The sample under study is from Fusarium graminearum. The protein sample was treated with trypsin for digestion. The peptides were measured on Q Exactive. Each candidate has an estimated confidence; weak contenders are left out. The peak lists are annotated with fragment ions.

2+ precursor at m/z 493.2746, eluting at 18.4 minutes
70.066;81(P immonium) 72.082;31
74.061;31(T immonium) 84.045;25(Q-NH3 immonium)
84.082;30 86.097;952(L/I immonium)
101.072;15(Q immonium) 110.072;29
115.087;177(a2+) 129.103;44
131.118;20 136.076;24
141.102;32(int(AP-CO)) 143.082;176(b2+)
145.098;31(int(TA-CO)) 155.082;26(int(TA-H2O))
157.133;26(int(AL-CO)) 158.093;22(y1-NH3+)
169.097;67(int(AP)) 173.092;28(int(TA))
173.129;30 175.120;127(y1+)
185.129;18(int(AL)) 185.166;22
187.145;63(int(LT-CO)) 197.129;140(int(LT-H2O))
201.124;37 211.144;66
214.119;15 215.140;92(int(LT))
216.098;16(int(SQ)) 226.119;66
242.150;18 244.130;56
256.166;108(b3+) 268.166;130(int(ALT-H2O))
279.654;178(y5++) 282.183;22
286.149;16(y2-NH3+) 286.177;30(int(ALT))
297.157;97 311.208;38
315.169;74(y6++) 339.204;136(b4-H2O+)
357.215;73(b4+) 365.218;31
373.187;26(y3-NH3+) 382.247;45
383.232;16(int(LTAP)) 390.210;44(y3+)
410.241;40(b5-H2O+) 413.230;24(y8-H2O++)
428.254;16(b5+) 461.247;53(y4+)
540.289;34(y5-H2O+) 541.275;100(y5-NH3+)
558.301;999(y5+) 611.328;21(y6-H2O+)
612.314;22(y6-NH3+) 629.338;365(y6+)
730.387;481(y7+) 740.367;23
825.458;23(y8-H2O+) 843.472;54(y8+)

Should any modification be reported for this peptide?
No modification to report.

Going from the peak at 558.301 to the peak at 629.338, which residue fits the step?
The difference is 71.037, which corresponds to alanine (A), residue mass 71.037.

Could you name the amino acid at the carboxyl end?
Arginine, written R.

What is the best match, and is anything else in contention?
AALTAPASQR (firm, 99%)

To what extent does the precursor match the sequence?
Since the calculated m/z is 493.2749, the error works out to -0.6 ppm.

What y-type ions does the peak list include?
y1, y3, y4, y5, y6, y7 and y8.

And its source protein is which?
DHHA2 domain-containing protein (FUG_LOCUS89272, A0A4E9DNE1, Gibberella zeae), residues 18 to 27.

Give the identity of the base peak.
The signal at m/z 558.301 is annotated y5+: the last 5 residues (PASQR), charge 1+.